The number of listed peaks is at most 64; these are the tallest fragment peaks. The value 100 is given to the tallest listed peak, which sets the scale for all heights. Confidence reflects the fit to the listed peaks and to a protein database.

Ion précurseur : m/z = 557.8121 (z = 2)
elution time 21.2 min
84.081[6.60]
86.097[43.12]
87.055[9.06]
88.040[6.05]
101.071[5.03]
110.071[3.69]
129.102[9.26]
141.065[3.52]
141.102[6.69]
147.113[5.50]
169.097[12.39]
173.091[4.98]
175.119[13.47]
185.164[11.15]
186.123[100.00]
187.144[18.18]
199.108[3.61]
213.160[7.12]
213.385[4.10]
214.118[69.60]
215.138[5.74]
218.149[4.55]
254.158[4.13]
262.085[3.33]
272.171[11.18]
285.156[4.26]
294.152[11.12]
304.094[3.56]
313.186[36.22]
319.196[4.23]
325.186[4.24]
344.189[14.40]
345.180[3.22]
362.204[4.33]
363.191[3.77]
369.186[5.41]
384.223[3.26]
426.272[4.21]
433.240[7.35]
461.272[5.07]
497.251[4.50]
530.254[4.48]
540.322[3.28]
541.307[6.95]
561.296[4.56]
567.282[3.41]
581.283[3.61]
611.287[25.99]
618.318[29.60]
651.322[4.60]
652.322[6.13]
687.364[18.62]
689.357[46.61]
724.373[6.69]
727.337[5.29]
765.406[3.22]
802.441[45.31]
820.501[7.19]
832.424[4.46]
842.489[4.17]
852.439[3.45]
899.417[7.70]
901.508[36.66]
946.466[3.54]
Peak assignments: 84.081 = imm(K-NH3), 86.097 = imm(L/I), 87.055 = a1, 101.071 = imm(Q), 129.102 = y1-H2O, 147.113 = y1, 173.091 = internal TA, 185.164 = internal VL-CO, 186.123 = a2, 213.160 = internal VL, 214.118 = b2, 218.149 = y2, 313.186 = b3, 319.196 = y3, 345.180 = y8++, 426.272 = b4, 433.240 = y5, 561.296 = y6, 618.318 = y7, 689.357 = y8, 802.441 = y9, 901.508 = y10
Interpretation: NVVLAGQGGTAK [0.99]
Modifications: none
Molecular formula: C47H83N15O16
Intensity explained: 64%
Bond coverage: 9 of 11
Likely interfering peptide: RPDAGNINGSPETAAAK [z=3] - 369.186 = b3, 461.272 = y5, 611.287 = b6, 687.364 = y7, 724.373 = b7

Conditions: organism=Maribacter sp. MAR_2009_72. Sample details: strain: MAR_2009_72 (DSM 29384); material: cells; medium: HaHa_100V with 0.3 g/L casamino acids; treatment: galactose; dose: 2 g/L; time: harvest at OD600 0.25. Protein digestion was performed with trypsin. How were the spectra acquired? On Q Exactive HF, using HCD.